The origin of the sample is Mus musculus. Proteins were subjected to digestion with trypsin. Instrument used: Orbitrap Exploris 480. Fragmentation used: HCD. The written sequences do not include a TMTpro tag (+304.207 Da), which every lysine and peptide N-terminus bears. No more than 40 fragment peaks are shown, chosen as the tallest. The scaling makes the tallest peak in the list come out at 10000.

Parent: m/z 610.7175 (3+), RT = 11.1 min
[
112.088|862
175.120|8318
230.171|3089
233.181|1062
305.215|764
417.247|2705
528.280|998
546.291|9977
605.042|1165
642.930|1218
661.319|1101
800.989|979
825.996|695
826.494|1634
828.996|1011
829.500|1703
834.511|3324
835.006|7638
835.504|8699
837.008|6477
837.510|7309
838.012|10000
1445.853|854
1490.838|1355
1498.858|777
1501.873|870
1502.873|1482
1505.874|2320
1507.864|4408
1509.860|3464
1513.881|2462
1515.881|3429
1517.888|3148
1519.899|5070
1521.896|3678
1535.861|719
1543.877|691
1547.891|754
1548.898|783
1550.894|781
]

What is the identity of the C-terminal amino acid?
The residue is arginine (R).

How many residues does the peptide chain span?
Peptide length = 7 residues.

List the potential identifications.
1) KKDELER: confident, 99%

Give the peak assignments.
546.291 is y4, 175.120 is y1, 417.247 is y3, 642.930 is b3^2+, 605.042 is precursor-NH3^3+, 661.319 is y5, 528.280 is y4-H2O, 112.088 is imm(R-NH3), 305.215 is tag ion